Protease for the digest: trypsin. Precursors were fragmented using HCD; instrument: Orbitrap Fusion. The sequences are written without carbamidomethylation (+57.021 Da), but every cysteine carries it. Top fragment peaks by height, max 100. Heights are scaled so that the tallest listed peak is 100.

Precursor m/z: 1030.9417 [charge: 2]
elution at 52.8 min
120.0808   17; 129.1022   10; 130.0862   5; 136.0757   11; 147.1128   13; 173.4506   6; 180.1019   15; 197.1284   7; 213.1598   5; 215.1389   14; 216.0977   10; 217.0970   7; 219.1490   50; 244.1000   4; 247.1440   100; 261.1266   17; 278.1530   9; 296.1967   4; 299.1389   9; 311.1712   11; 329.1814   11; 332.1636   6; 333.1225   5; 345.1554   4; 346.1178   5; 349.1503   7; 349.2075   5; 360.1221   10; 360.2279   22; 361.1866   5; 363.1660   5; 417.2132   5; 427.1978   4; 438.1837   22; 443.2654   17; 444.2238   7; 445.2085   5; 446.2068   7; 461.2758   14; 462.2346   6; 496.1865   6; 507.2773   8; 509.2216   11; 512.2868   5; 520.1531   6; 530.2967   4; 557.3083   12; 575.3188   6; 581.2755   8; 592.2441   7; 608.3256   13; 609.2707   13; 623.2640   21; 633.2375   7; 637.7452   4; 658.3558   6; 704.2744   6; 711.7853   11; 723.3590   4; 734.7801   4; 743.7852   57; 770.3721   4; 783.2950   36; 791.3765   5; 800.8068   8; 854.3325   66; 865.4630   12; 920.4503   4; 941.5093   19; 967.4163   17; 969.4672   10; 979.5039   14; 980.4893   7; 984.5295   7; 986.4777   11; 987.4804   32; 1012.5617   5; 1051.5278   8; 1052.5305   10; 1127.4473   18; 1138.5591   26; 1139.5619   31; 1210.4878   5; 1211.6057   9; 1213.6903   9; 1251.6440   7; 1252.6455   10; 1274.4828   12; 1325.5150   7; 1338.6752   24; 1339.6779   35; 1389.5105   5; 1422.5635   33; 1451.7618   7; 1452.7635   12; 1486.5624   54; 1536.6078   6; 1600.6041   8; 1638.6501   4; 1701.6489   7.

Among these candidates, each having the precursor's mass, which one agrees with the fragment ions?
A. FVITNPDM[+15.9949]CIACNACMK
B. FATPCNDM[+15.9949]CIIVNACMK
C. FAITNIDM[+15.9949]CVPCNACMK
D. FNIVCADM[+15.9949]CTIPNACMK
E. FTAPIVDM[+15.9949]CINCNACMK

(A)

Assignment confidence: 99%
Assignments: imm(F) (120.0808); y1-H2O+ (129.1022); y1-NH3+ (130.0862); y1+ (147.1128); internal IT-H2O (197.1284); internal VI (213.1598); internal IT (215.1389); internal TN (216.0977); a2+ (219.1490); b2+ (247.1440); y2-NH3+ (261.1266); y2+ (278.1530); internal ITN-H2O (311.1712); internal ITN (329.1814); internal ACN (346.1178); internal PDM[+15.9949] (360.1221); b3+ (360.2279); y3+ (438.1837); b4-H2O+ (443.2654); b4+ (461.2758); y4+ (509.2216); internal PDM[+15.9949]C (520.1531); b5-H2O+ (557.3083); b5+ (575.3188); y5+ (623.2640); internal PDM[+15.9949]CI (633.2375); y10++ (637.7452); internal PDM[+15.9949]CIA (704.2744); y12-CH4SO++ (711.7853); y12-H2O++ (734.7801); y12++ (743.7852); b7-NH3+ (770.3721); y6+ (783.2950); y13++ (800.8068); y7+ (854.3325); y8+ (967.4163); y9+ (1127.4473); y10-CH4SO+ (1210.4878); y10+ (1274.4828); y11-CH4SO+ (1325.5150); y11+ (1389.5105); y12-CH4SO+ (1422.5635); y12+ (1486.5624); y13-CH4SO+ (1536.6078); y13+ (1600.6041); y14+ (1701.6489)
Likely also present: LM[+15.9949]ANYISISADGTVTGTTTK/2 at m/z 1030.52, with b3+ (332.1636); y3+ (349.2075); b4+ (446.2068); y5+ (507.2773); y6+ (608.3256); b5+ (609.2707); y9+ (865.4630); y10+ (980.4893); y11+ (1051.5278); y12+ (1138.5591); y13+ (1251.6440); y14+ (1338.6752); y15+ (1451.7618)